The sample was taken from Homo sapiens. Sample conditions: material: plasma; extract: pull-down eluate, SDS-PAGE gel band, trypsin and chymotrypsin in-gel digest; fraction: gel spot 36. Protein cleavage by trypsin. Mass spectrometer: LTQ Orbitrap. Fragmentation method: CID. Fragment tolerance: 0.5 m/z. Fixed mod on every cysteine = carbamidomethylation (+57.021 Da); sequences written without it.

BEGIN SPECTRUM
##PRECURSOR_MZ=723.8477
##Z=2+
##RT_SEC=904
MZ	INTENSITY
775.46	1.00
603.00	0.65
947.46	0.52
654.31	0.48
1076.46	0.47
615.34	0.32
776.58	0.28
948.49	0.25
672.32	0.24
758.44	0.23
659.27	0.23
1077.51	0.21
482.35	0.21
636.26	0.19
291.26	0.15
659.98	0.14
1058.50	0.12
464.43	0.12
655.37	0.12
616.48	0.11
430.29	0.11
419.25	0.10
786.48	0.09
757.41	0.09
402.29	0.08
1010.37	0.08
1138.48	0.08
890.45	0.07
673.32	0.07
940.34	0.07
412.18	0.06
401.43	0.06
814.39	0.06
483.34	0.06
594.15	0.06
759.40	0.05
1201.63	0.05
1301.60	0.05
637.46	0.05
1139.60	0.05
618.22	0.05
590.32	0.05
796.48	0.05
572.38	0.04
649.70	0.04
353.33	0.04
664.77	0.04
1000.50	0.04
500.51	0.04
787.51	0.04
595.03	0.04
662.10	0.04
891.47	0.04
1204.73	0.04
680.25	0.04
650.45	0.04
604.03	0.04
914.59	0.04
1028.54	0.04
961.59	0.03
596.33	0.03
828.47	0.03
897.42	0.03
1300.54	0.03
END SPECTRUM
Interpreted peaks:
y3 +SGK 291.26
y4 +Q 419.25
y6 +PV 615.34
y7 +C 775.46
y8 +D 890.45
y9 +G 947.46
y10 +E 1076.46
y11 +K 1204.73
y11^2 603.00
y12^2 +I 659.27
b6 672.32
b9 +CPV 1028.54
b12 +QSG 1300.54
y4-17 402.29
y7-18 757.41
y7-17 758.44
y10-18 1058.50
b3-18 353.33
b4-18 482.35
b6-18 654.31
b7-18 814.39
b10-18 1138.48
a9 1000.50
y6 iso1 616.48
b6-18 iso1 655.37
b6 iso1 673.32
y7-17 iso1 759.40
y7 iso1 776.58
y8 iso1 891.47
y9 iso1 948.49
y10 iso1 1077.51
Assignment: EIKEGDCPVQSGK
Assignment confidence: very high
Also possible: none
Molecular formula: C59H99N17O23S
Calculated monoisotopic mass: 1445.6820 Da
Mass error: -0.8 ppm
Explained intensity: 77%
Bonds covered: 10 of 12
Protein: Kininogen-1 (KNG1, P01042)
Location: 77-89